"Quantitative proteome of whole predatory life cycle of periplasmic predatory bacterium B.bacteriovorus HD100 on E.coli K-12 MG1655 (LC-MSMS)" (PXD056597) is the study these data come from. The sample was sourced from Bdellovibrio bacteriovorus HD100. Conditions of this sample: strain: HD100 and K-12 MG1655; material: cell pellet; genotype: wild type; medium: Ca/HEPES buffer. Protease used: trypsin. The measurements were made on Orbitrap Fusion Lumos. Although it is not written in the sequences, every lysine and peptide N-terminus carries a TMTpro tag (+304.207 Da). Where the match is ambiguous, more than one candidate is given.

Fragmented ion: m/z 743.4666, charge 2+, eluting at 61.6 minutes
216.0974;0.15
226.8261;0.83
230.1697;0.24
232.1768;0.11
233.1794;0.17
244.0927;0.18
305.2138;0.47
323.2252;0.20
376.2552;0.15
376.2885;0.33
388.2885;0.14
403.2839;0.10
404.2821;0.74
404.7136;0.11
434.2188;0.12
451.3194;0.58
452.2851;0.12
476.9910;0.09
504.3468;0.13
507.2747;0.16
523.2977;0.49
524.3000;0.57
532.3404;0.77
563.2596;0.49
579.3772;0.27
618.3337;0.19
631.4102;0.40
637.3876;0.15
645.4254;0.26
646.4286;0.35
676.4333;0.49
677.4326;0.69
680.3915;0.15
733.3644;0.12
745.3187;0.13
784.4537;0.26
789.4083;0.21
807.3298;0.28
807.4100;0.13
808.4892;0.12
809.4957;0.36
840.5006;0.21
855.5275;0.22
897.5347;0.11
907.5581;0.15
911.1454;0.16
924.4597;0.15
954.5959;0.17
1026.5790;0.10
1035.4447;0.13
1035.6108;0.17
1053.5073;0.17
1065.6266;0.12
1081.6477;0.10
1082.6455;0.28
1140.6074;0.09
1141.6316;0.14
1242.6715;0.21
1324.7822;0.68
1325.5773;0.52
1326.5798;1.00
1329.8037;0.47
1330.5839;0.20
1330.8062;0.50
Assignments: 305.2138: intact tag | 376.2885: a(1) | 404.2821: b(1) | 451.3194: y(1) | 504.3468: a(2) | 532.3404: b(2) | 579.3772: y(2) | 631.4102: b(3) | 855.5275: y(4) | 907.5581: b(5) | 954.5959: y(5) | 1035.6108: b(6) | 1065.6266: y(6)-NH3 | 1082.6455: y(6)
Peptide call: VQVIYQK [0.98]
PTMs: only the fixed ones
Theoretical neutral mass: 1484.9212 Da
Intensity explained: 27%
Bonds covered: 5 of 6
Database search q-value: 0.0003
From protein: Large Ala/Glu-rich protein (Bd1169, Q6MNR9)
Protein positions: 172-178
Organism: Bdellovibrio bacteriovorus
Apparently also in the isolation window: FLDEDEMQR, 2+, precursor 743.86. Ions: 434.2188: y(3) | 563.2596: y(4) | 680.3915: b(3) | 807.3298: y(6) | 924.4597: b(5) | 1035.4447: y(8) | 1053.5073: b(6)